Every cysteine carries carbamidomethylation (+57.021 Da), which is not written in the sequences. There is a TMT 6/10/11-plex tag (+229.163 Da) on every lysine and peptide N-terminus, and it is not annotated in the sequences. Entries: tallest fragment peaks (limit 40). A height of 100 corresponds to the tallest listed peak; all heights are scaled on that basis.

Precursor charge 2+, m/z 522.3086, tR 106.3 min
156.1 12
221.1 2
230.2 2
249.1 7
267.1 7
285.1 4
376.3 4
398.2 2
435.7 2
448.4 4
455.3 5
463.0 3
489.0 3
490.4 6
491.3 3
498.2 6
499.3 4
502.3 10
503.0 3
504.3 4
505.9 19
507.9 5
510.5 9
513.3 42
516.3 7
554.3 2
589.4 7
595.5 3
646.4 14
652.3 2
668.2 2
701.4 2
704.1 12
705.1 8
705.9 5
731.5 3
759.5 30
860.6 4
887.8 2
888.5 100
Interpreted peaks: b6 888.5 | precursor-H2O++ 513.3 | b5 759.5 | b4 646.4 | y1 156.1 | y2-H2O 267.1 | b3 589.4 | b2 490.4 | y4 455.3 | y2 285.1 | a6 860.6 | a5 731.5 | y5 554.3 | y6 701.4 | y3 398.2
Peptide call: LFVGLEH (99%)
Formula: C47[13C]4H79N10[15N]O12
Error: +1.2 ppm
Intensity explained: 65%
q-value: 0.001
Source protein: KH homology domain-containing protein 4 (KHDC4, Q7Z7F0)
Residues: 235-241
Species: Homo sapiens
Neutral mass: 1042.603 Da
Cleavage: one end was not made by the enzyme

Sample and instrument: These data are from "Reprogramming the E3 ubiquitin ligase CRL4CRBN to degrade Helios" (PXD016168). Sample origin: Homo sapiens. Proteins were digested with trypsin. Instrument: Orbitrap Fusion Lumos, CID. Fragment masses are of low resolution, good to about 0.5 m/z.